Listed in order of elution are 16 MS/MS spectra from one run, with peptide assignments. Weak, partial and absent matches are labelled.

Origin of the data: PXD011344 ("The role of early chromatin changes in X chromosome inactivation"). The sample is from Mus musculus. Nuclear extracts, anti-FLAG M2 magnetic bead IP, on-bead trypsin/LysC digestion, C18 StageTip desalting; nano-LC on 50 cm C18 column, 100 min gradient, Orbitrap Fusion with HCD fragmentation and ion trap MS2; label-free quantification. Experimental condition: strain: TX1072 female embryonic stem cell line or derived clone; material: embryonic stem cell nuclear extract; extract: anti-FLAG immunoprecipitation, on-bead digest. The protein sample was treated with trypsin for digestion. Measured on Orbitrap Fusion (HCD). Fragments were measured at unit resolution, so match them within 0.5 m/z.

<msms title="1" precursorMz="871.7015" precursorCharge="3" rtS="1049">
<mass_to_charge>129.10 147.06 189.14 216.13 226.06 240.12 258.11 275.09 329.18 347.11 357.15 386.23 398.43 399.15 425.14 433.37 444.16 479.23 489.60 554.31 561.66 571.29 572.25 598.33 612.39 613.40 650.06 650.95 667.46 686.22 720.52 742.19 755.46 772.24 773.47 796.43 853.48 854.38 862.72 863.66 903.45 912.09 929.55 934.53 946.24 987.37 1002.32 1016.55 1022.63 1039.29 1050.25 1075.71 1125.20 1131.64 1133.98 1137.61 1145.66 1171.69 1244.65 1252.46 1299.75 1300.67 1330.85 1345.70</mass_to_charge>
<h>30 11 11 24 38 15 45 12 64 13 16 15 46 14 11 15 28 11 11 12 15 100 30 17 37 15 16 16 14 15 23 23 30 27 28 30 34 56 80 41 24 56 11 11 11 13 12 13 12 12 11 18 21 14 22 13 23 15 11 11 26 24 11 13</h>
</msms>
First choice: ETMCSSMNPIM(+15.99)AQCFDKSELSDK selected as M+2
Estimated probability: 15%
Next best: ETMCSSM(+15.99)NPIMAQCFDKSELSDK selected as M+2 (10%); ETM(+15.99)CSSMNPIMAQCFDKSELSDK selected as M+2 (10%)
Peak identities for the first candidate: 129.10 is y1-H2O; 147.06 is y1; 444.16 is y4-H2O; 612.39 is b11-H2O²⁺; 686.22 is y12²⁺; 772.24 is b14²⁺; 903.45 is b16²⁺ or y8-H2O; 987.37 is y17²⁺; 1075.71 is b19²⁺; 1171.69 is y10; 1299.75 is y11; 1300.67 is y11 13C

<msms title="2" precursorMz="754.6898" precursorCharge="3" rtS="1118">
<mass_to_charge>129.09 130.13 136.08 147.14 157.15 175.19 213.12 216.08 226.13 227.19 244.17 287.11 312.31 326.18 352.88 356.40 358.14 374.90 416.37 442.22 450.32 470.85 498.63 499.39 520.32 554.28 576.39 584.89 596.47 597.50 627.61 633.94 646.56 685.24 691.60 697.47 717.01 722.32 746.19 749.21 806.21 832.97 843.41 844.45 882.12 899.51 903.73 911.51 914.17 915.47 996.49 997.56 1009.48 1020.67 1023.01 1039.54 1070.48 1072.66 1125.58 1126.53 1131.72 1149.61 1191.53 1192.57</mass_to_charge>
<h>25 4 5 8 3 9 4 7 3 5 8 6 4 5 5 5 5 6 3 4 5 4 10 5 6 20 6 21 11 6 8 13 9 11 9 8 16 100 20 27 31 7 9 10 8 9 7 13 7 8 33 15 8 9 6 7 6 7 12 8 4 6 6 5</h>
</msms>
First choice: RQSIS(+79.97)PPYKEPSAYQSSTR
Estimated probability: 70%
Next best: RQS(+79.97)ISPPYKEPSAYQSSTR (15%)
Species: Mus musculus
Peak identities for the first candidate: 129.09 is a1; 136.08 is immonium Y; 157.15 is y1-H2O; 175.19 is y1; 326.18 is b6-H3PO4²⁺; 374.90 is b7-H3PO4²⁺; 450.32 is y4; 498.63 is y9²⁺; 520.32 is b9-H3PO4²⁺; 554.28 is b5-H3PO4 or y10-H2O²⁺; 584.89 is b10-H3PO4²⁺; 627.61 is y11²⁺; 717.01 is b12-H2O²⁺; 722.32 is precursor-H3PO4³⁺; 806.21 is y14²⁺; 899.51 is y8; 911.51 is b8-H3PO4; 996.49 is y9; 997.56 is y9 13C; 1009.48 is b8; 1039.54 is b9-H3PO4; 1125.58 is y10; 1126.53 is y10 13C

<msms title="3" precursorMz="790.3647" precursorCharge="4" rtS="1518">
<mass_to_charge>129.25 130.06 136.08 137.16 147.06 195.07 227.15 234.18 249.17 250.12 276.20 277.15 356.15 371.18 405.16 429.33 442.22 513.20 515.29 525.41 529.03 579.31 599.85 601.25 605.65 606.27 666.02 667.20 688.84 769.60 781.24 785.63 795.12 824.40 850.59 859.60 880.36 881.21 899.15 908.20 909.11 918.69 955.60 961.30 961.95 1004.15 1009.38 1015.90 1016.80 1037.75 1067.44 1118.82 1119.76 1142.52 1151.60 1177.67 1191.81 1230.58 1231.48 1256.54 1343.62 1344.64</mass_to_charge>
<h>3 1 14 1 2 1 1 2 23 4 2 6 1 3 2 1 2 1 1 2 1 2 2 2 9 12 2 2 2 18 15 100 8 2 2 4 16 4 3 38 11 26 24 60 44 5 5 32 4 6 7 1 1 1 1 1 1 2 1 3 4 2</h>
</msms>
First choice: LYQDTR(+0.98)GSYGSDPEEEEYRQQLAAHSK
Estimated probability: 40%
Next best: LYQDTRGSYGSDPEEEEYRQQLAAHSK selected as M+1 (15%); LYQ(+0.98)DTRGSYGSDPEEEEYRQQLAAHSK (10%); LYQDTRGSYGSDPEEEEYRQ(+0.98)QLAAHSK (5%)
Peak identities for the first candidate: 129.25 is y1-H2O; 136.08 is immonium Y; 234.18 is y2; 249.17 is a2; 277.15 is b2; 371.18 is y3; 442.22 is y4; 601.25 is y10²⁺; 605.65 is y15³⁺; 769.60 is y20-H2O³⁺; 785.63 is b14²⁺; 795.12 is y13²⁺; 859.60 is y14²⁺; 880.36 is y23³⁺; 899.15 is y15-H2O²⁺; 908.20 is y15²⁺; 918.69 is y24³⁺; 955.60 is y25-H2O³⁺; 961.30 is y25³⁺; 1009.38 is y17²⁺; 1015.90 is y26³⁺; 1037.75 is y18²⁺; 1067.44 is b9-H2O

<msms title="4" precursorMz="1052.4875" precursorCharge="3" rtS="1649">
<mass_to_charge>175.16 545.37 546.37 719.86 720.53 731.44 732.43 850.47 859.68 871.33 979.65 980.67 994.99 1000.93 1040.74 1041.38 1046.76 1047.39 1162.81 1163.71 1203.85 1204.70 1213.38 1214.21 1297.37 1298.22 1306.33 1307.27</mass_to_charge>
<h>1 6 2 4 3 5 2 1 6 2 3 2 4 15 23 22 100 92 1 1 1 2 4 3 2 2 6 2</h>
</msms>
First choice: ATVGEWSCARCTFLNPAGQRQCSICEAPR selected as M+1
Estimated probability: 60%
Next best: none close
Peak identities: 175.16 is y1; 731.44 is b7; 732.43 is b7 13C; 994.99 is y27³⁺; 1047.39 is y19²⁺

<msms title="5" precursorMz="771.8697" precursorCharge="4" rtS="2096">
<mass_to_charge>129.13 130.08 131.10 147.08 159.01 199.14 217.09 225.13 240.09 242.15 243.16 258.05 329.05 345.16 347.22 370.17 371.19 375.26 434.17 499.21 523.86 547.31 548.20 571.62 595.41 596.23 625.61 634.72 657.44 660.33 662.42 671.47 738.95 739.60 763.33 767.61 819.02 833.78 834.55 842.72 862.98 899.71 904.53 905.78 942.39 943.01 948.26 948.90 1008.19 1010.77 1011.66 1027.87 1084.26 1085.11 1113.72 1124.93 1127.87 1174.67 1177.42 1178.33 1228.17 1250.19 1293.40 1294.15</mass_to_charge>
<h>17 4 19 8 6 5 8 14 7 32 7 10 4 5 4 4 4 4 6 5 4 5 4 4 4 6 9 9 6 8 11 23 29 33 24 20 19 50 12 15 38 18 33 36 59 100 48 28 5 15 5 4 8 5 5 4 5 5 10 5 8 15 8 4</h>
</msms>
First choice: LQQESPFSFHGN(+0.98)KAEDTSEKVEFTAEK
Estimated probability: 60%
Next best: LQQESPFSFHGNKAEDTSEKVEFTAEK selected as M+1 (30%)
Species: Mus musculus
Peak identities for the first candidate: 129.13 is y1-H2O; 147.08 is y1; 242.15 is b2; 258.05 is y2-H2O; 347.22 is y3; 370.17 is b3; 499.21 is b4; 595.41 is y5; 767.61 is precursor-H2O⁴⁺; 833.78 is y22³⁺; 862.98 is y23³⁺; 905.78 is y24³⁺; 942.39 is y17²⁺; 1010.77 is y18²⁺; 1250.19 is y22²⁺

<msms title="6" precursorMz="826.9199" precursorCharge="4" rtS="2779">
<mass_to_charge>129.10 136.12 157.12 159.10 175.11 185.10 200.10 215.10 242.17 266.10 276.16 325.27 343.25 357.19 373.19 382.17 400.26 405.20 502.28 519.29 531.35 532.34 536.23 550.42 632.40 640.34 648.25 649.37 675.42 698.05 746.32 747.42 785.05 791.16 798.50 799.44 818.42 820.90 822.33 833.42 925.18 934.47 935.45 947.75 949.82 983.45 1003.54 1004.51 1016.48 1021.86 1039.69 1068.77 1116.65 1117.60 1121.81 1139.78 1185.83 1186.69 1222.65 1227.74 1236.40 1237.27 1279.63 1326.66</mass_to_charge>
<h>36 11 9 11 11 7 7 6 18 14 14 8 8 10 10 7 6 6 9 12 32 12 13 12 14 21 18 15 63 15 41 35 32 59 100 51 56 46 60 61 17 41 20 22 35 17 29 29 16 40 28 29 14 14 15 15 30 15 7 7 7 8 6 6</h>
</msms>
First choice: LKDFKETVSNMIHSRPSLASQTSAGSPCVGR selected as M+1
Estimated probability: 85%
Next best: none close
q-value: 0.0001 | Species: Mus musculus
Peak identities: 157.12 is y1-H2O; 175.11 is y1; 215.10 is y2-NH3; 242.17 is b2; 266.10 is y5²⁺; 357.19 is b3; 531.35 is y5; 532.34 is y5 13C; 632.40 is b5; 675.42 is y7; 746.32 is y8; 791.16 is b21³⁺; 822.33 is precursor-H2O⁴⁺; 833.42 is y9; 925.18 is b26³⁺; 934.47 is y10; 935.45 is y10 13C; 949.82 is y19²⁺; 983.45 is y28³⁺; 1021.86 is y29³⁺; 1121.81 is b20²⁺; 1185.83 is b21²⁺; 1236.40 is b22²⁺; 1279.63 is b23²⁺

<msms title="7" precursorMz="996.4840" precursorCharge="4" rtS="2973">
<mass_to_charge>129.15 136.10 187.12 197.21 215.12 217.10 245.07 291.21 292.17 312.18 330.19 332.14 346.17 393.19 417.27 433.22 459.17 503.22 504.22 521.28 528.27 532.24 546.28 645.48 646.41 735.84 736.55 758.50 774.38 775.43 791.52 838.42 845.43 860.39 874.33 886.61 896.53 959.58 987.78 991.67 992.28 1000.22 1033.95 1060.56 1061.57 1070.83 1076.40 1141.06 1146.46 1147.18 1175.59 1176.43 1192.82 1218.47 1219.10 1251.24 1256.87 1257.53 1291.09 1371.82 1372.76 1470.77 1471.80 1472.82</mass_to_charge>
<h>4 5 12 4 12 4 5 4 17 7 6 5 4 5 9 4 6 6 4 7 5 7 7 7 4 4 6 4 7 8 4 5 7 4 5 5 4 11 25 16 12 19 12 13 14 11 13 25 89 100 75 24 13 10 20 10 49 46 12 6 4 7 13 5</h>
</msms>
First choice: LTDESPIQENLTEKGN(+0.98)TLPERTSGEPSVNAEIDQNR
Estimated probability: 30%
Next best: LTDESPIQEN(+0.98)LTEKGNTLPERTSGEPSVNAEIDQNR (15%); LTDESPIQ(+0.98)ENLTEKGNTLPERTSGEPSVNAEIDQNR (15%); LTDESPIQENLTEKGNTLPER(+0.98)TSGEPSVNAEIDQNR (10%)
Peak identities for the first candidate: 187.12 is a2; 197.21 is b2-H2O; 215.12 is b2; 312.18 is b3-H2O; 330.19 is b3; 417.27 is y3; 459.17 is b4; 528.27 is b5-H2O; 532.24 is y4; 546.28 is b5; 645.48 is y5; 646.41 is y5 13C; 758.50 is y14²⁺; 774.38 is y6; 845.43 is y7; 959.58 is y8; 992.28 is precursor-H2O⁴⁺; 1000.22 is y18²⁺; 1033.95 is y28³⁺; 1070.83 is b30³⁺ or y29-H2O³⁺; 1146.46 is y31³⁺; 1257.53 is y23²⁺; 1470.77 is b13

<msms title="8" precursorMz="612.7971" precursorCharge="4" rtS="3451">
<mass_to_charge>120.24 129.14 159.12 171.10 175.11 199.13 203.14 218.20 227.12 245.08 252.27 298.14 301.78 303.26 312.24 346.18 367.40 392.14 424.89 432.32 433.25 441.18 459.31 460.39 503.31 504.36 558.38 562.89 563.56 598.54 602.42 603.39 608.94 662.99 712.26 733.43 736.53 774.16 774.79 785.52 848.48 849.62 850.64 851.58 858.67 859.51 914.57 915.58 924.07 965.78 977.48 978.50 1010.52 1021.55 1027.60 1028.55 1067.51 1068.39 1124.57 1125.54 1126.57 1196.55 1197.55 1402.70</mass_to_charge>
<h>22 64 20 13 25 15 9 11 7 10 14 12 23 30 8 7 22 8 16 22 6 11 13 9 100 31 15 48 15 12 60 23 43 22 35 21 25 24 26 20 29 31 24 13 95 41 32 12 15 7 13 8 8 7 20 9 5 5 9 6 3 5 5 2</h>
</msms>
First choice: unassigned

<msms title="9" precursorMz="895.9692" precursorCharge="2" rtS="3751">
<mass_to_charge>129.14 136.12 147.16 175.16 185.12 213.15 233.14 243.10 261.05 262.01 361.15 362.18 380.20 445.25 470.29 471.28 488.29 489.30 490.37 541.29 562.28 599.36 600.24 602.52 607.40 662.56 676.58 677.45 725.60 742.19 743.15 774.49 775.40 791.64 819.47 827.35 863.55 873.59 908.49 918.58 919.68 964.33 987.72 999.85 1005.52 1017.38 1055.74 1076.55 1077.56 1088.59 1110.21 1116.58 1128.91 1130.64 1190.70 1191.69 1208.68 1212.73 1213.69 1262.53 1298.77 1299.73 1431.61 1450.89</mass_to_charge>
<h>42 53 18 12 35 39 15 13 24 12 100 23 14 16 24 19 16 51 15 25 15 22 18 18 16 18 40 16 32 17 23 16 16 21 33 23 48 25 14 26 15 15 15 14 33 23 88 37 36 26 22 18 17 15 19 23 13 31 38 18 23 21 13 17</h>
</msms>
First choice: LPQYPNGGTSICNGLKK selected as M+1
Estimated probability: 55%
Next best: none close
Peak identities: 129.14 is y1-H2O; 136.12 is immonium Y; 147.16 is y1; 445.25 is y4; 541.29 is y5-H2O; 599.36 is b5; 662.56 is y6; 827.35 is b8; 1077.56 is y11; 1191.69 is y12; 1213.69 is b12-H2O

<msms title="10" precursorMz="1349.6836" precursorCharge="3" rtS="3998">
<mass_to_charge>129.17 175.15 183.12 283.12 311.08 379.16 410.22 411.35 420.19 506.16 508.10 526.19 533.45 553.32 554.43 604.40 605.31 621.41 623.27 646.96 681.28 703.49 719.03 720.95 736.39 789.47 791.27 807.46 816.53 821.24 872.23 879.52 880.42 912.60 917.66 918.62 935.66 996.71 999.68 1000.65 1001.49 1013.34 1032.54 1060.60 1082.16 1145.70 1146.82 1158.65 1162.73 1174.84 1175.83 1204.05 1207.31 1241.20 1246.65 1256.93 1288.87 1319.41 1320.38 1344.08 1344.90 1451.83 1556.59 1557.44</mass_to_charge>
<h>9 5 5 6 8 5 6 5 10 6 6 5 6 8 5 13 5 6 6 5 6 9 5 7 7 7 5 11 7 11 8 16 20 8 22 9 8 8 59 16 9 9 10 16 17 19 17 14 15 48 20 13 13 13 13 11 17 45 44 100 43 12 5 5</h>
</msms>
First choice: FYTNPIAKPIPQTPESVGNKNNSSSNVEDTIVALNMR selected as M+1
Estimated probability: 40%
Next best: FYTNPIAKPIPQTPESVGN(+0.98)KNNSSSNVEDTIVALNMR (15%); FYTNPIAKPIPQTPESVGNKN(+0.98)NSSSNVEDTIVALNMR (10%); FYTNPIAKPIPQTPESVGNKNN(+0.98)SSSNVEDTIVALNMR (10%)
Peak identities for the first candidate: 175.15 is y1; 283.12 is a2; 311.08 is b2; 420.19 is y3; 526.19 is b4; 533.45 is y4; 604.40 is y5; 623.27 is b5; 703.49 is y6; 736.39 is b6; 789.47 is b7-H2O; 807.46 is b7; 816.53 is y7; 917.66 is y8; 918.62 is y8 13C; 996.71 is y18²⁺; 999.68 is y28-H2O³⁺ or b28-H2O³⁺; 1032.54 is y9 or b9; 1082.16 is y20²⁺; 1145.70 is b10; 1146.82 is b10 13C

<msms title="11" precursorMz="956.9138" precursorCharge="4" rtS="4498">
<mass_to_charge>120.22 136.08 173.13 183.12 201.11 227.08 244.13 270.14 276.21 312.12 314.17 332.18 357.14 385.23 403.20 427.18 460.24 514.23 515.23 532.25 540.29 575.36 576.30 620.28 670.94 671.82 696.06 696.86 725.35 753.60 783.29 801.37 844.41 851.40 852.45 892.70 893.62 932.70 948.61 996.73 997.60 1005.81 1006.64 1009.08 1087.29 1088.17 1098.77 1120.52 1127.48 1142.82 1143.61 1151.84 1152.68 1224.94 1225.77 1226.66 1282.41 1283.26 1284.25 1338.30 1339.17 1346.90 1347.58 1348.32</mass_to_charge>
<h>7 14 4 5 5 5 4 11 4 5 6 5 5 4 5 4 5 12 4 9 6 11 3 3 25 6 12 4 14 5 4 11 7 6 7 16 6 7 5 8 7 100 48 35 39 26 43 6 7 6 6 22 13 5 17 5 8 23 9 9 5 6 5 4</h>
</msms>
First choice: EAEDSPGDPSFQDFEYPEYDDYRAEAFLHQQK selected as M+1
Estimated probability: 85%
Next best: none close
Species: Mus musculus
Peak identities: 120.22 is immonium F; 136.08 is immonium Y; 173.13 is a2; 183.12 is b2-H2O; 201.11 is b2; 312.12 is b3-H2O; 385.23 is y3-H2O; 403.20 is y3; 427.18 is b4-H2O; 514.23 is b5-H2O; 515.23 is b5-H2O 13C; 532.25 is b5; 540.29 is y4; 670.94 is y16³⁺; 696.06 is y11²⁺; 725.35 is y17³⁺; 753.60 is y12²⁺; 801.37 is b8; 1005.81 is y16²⁺; 1087.29 is y17²⁺; 1151.84 is y18²⁺; 1282.41 is y20²⁺; 1346.90 is y21²⁺; 1347.58 is a13

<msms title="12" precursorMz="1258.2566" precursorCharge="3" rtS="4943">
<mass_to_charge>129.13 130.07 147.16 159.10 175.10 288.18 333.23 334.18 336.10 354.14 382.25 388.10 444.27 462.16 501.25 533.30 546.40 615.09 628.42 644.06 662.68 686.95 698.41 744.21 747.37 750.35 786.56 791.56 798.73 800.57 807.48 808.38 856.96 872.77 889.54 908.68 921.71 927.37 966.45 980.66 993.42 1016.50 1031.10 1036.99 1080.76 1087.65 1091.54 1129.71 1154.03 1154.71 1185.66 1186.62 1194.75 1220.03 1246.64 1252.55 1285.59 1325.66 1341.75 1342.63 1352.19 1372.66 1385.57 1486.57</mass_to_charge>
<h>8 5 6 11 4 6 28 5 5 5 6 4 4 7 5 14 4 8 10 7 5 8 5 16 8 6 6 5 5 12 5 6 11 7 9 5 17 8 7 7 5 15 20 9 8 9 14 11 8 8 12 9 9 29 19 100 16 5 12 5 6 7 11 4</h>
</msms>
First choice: DTGNIGQERVDTVNNMADELINSGHSDAATIAEWK selected as M+1
Estimated probability: 60%
Next best: DTGNIGQERVDTVNN(+0.98)MADELINSGHSDAATIAEWK (20%)
Peak identities for the first candidate: 129.13 is y1-H2O; 147.16 is y1; 159.10 is immonium W; 333.23 is y2; 388.10 is b4; 444.27 is y3-H2O; 462.16 is y3; 501.25 is b5; 533.30 is y4; 546.40 is y10²⁺; 615.09 is y11²⁺ or y17³⁺; 628.42 is y5-H2O; 686.95 is y13²⁺; 747.37 is y6; 750.35 is b14²⁺; 800.57 is y15²⁺; 807.48 is b15²⁺; 856.96 is y16²⁺; 889.54 is y8; 908.68 is b17²⁺; 921.71 is y17²⁺; 1091.54 is y10; 1185.66 is b11; 1186.62 is b11 13C; 1285.59 is y12; 1372.66 is y13; 1385.57 is b13; 1486.57 is y14

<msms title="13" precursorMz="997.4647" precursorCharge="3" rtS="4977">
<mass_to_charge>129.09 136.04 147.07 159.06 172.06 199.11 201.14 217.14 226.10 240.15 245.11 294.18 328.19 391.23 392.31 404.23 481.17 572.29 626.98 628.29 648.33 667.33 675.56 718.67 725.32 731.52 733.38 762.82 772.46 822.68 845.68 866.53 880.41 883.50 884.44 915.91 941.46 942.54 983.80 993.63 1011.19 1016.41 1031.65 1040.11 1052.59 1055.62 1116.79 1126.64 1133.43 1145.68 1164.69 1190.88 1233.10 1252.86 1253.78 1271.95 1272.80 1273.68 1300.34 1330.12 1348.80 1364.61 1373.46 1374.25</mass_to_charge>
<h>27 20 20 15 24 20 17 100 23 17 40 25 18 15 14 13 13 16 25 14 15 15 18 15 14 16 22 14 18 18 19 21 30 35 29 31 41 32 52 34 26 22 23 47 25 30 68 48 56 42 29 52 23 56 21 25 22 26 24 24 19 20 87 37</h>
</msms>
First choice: MLSDYDWINAEKHLFGQPNSAYDFK selected as M+1
Estimated probability: 45%
Next best: MLSDYDWIN(+0.98)AEKHLFGQPNSAYDFK (35%)
Peak identities for the first candidate: 129.09 is y1-H2O; 136.04 is immonium Y; 147.07 is y1; 159.06 is immonium W; 217.14 is a2; 245.11 is b2; 294.18 is y2; 391.23 is y3-H2O; 572.29 is y4; 725.32 is b6; 762.82 is y13²⁺; 915.91 is y23³⁺; 941.46 is y8; 983.80 is y17²⁺; 1040.11 is y18²⁺; 1052.59 is y9-NH3; 1126.64 is y10; 1133.43 is y19²⁺; 1190.88 is y20²⁺; 1271.95 is y21²⁺; 1273.68 is y11; 1348.80 is b23²⁺; 1373.46 is y23²⁺

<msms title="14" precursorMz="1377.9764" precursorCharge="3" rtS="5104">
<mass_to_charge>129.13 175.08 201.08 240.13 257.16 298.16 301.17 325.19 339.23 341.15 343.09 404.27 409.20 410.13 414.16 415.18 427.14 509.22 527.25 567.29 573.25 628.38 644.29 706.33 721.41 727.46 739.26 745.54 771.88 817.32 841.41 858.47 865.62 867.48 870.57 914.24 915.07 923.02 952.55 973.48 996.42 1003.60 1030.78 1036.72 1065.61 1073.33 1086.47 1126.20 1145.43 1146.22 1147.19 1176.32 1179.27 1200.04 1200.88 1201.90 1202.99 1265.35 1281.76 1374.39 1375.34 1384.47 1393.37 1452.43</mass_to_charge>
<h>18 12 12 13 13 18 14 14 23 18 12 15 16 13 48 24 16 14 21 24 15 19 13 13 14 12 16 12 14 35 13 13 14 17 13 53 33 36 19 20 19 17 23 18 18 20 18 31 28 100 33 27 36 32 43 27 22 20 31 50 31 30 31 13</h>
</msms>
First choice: LTQAITETPENSVPEAEVEDDEGWMSHVLQFEDKTR selected as M+1
Estimated probability: 80%
Next best: LTQAITETPEN(+0.98)SVPEAEVEDDEGWMSHVLQFEDKTR (5%)
Species: Mus musculus
Peak identities for the first candidate: 175.08 is y1; 343.09 is b3; 404.27 is y3; 414.16 is b4; 509.22 is b5-H2O; 527.25 is b5; 628.38 is b6; 739.26 is b7-H2O; 817.32 is y20³⁺; 858.47 is b8; 867.48 is y14²⁺; 923.02 is y7; 1126.20 is b21-H2O²⁺; 1200.04 is b22²⁺; 1374.39 is y23²⁺; 1384.47 is b13

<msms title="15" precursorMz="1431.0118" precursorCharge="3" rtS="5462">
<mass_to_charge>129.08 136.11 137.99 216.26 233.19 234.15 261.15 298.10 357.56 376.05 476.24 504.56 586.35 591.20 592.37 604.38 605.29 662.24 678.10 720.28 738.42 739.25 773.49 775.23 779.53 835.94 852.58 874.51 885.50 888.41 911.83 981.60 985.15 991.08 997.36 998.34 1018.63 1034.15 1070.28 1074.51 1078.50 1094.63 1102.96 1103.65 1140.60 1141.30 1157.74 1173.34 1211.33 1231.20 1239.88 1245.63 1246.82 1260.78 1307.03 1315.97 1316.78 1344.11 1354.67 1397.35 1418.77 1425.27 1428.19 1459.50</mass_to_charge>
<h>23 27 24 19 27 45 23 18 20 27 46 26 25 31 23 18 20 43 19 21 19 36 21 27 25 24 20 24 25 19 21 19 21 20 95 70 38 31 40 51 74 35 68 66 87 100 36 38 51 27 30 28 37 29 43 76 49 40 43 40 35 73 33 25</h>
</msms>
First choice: FLQDTDMEQGFSGGFPISKPDGISEREQDLQVFDLESK selected as M+1
Estimated probability: 85%
Next best: none close
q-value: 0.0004
Peak identities: 129.08 is y1-H2O; 216.26 is y2-H2O; 233.19 is a2; 234.15 is y2; 261.15 is b2; 476.24 is y4; 591.20 is y5; 605.29 is b5; 720.28 is b6; 738.42 is y6; 911.83 is y15²⁺; 1078.50 is y9; 1102.96 is y19²⁺; 1140.60 is b21-H2O²⁺; 1315.97 is y23²⁺; 1344.11 is y36³⁺

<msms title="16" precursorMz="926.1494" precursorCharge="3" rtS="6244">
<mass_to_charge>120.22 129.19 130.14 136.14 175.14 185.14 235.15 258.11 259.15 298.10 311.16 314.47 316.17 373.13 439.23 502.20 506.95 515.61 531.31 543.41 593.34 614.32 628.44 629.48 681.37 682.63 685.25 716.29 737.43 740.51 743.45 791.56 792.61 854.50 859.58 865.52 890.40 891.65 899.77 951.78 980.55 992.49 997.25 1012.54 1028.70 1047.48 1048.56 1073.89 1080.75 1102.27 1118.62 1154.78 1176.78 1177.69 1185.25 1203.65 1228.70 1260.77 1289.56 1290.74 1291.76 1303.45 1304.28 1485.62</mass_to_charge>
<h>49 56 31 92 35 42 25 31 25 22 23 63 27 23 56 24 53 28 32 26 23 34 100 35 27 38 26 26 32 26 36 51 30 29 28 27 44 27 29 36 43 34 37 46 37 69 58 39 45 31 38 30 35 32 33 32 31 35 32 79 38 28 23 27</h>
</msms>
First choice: RLVSLIFNSFLPVNQPEEVWCER selected as M+1
Estimated probability: 90%
Next best: none close
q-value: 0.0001 | Species: Mus musculus
Peak identities: 120.22 is immonium F; 129.19 is a1; 175.14 is y1; 185.14 is b3²⁺; 593.34 is y4; 682.63 is b6; 743.45 is y12²⁺; 1047.48 is y8; 1048.56 is y8 13C; 1185.25 is b20²⁺; 1289.56 is y10; 1290.74 is b11; 1291.76 is b11 13C; 1485.62 is y12